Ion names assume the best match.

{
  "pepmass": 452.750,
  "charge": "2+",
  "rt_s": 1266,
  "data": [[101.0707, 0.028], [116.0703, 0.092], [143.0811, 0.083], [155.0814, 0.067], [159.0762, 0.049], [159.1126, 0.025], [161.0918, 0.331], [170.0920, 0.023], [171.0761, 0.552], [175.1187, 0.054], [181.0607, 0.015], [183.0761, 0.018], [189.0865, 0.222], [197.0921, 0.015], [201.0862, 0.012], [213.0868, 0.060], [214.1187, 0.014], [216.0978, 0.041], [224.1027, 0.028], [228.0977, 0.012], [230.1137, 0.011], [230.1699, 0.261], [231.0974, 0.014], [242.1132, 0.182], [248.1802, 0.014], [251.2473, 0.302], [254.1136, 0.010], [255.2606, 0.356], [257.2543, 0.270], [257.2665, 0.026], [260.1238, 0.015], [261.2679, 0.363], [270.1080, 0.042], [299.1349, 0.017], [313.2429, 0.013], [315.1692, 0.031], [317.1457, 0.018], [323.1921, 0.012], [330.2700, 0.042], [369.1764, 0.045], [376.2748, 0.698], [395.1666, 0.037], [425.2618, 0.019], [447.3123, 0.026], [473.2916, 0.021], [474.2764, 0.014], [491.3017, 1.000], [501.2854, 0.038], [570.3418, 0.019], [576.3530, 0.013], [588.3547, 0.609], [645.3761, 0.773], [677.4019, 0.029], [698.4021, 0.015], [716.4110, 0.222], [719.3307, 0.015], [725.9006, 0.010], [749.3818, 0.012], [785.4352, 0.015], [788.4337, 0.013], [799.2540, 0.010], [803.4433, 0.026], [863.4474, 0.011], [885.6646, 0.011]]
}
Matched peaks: 155.0814 (int GP) | 159.0762 (int SA) | 161.0918 (a2+) | 171.0761 (b2-H2O+) | 189.0865 (b2+) | 213.0868 (int PD) | 216.0978 (int SAG) | 230.1699 (whole tag) | 242.1132 (b3-H2O+) | 260.1238 (b3+) | 270.1080 (int GPD) | 299.1349 (b4-H2O+) | 317.1457 (b4+) | 323.1921 (y4++) | 376.2748 (y1+) | 473.2916 (y2-H2O+) | 474.2764 (y2-NH3+) | 491.3017 (y2+) | 570.3418 (y3-H2O+) | 588.3547 (y3+) | 645.3761 (y4+) | 698.4021 (y5-H2O+) | 716.4110 (y5+) | 785.4352 (y6-H2O+) | 803.4433 (y6+)
Rank 1: TSAGPDK[TMT6plex]
Confidence: secure, 99%
Mods: a TMT 6/10/11-plex tag on K7 | Molecular formula: C35[13C]4H66N9[15N]O14 | Share of listed intensity explained: 71% | Bond coverage: 6 of 6 | Source protein: Uncharacterized protein (MGAL_10B091240, A0A8B6BMA1) | Protein positions: 57-63 | Protein's organism: Mytilus galloprovincialis

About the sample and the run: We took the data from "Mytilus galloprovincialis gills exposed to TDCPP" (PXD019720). Biological source: Mytilus galloprovincialis. Recorded for this sample: run type: fraction series; material: gills; mixed conditions: control, solvent control (acetone) and TDCPP 10 µg/L at 7 and 28 days; extract: high pH reversed-phase peptide fraction; fraction: fraction 1. The digestion used trypsin. MS used: LTQ Orbitrap Elite.